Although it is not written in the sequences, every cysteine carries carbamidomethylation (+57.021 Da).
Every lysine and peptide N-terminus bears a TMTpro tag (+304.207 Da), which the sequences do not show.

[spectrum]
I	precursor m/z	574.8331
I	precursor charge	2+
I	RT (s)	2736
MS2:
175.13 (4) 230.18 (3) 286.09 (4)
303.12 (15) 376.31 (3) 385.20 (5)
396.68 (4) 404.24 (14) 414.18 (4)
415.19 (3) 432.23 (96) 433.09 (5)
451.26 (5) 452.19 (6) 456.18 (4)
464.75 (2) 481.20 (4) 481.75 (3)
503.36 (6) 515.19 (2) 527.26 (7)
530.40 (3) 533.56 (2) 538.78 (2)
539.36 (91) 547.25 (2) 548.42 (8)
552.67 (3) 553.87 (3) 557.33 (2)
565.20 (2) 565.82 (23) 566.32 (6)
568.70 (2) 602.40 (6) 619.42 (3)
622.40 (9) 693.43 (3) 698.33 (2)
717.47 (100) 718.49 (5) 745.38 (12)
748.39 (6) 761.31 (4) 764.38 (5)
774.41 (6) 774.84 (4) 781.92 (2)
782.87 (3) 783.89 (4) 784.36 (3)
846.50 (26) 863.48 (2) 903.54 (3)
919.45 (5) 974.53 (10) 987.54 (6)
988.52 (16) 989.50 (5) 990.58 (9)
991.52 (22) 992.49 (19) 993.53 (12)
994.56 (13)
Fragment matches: {"b4": 717.47, "y4": 432.23, "b5": 846.50, "precursor-H2O++": 565.82, "y3": 303.12, "b1": 404.24, "y7": 745.38, "b7": 974.53, "b3": 602.40, "b2": 503.36, "y4 13C": 433.09, "b4 13C": 718.49, "y1": 175.13, "y4-H2O": 414.18, "b6": 903.54, "a1": 376.31, "y5": 547.25}
What it could be: {"VVVDEGAR": "confident, 99%"}
PTMs: only the fixed ones | Elemental formula: C43[13C]7H86N12[15N]2O16 | Monoisotopic mass: 1147.6522 Da | Precursor mass error: -0.5 ppm | Bond coverage: 7 of 7 | Protein's organism: Streptomyces formicae | Neutral mass: 1147.652 Da

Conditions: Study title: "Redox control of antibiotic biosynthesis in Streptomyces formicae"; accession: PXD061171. The sample analysed here came from Streptomyces formicae. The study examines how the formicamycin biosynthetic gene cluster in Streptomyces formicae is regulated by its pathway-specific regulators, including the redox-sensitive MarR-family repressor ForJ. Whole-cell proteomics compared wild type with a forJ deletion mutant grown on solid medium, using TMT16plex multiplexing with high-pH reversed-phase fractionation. Conditions of this sample: material: whole-cell biomass; medium: SFM agar; time: 5 days growth. The protease here was trypsin. Measured on Orbitrap Eclipse (CID). Fragment masses are of low resolution, good to about 0.5 m/z.